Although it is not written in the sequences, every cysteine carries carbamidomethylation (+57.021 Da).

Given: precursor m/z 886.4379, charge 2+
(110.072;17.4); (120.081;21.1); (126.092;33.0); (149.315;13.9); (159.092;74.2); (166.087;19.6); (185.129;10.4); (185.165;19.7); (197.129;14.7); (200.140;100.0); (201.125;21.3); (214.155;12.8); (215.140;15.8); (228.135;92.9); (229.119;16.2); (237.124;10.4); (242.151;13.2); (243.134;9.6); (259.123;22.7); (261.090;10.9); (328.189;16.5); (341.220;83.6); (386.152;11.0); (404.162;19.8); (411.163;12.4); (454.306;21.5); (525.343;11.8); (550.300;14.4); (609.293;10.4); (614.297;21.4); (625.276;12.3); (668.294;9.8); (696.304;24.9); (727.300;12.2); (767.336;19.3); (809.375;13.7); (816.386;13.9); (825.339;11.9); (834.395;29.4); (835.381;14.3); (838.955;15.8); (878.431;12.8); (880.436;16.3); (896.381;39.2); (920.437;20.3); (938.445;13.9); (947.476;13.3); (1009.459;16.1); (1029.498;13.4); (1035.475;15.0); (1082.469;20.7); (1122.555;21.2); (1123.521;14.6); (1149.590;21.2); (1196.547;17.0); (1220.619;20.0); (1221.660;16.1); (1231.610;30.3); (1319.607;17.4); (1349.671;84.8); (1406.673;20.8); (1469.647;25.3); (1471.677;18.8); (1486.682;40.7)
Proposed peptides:
1. NILIAVDGSHEAEWAF	0.99
Mods: none
Theoretical neutral mass: 1770.8577 Da
Precursor mass error: +2.0 ppm
Matched intensity: 40%
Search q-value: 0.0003
From protein: Putative universal stress protein SAV1710 (SAV1710, Q99TF3)
Organism: Staphylococcus aureus
Specificity: one end was not made by the enzyme
Residues the ladder does not order: N1-I2, V6-E11
Annotated peaks: a2+ at 200.14; b2+ at 228.14; b13+ at 1349.67; b3+ at 341.22; W immonium at 159.09; b4+ at 454.31; b11+ at 1149.59; F immonium at 120.08; b12+ at 1220.62; y1+ at 166.09; H immonium at 110.07; internal-GSHE at 411.16; b5+ at 525.34; y2+ at 237.12

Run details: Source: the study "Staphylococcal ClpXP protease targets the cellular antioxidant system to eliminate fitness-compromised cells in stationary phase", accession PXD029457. organism=Staphylococcus aureus. 100 µg protein reduced (DTT), alkylated (iodoacetamide), trypsin digested, C18 cleaned; 500 ng on 50 cm PepMap C18 nanoLC, 155 min gradient; Orbitrap Fusion Lumos DDA, HCD, MS1 120k, MS2 30k. Digestion protease: trypsin. Instrument: Orbitrap Fusion Lumos.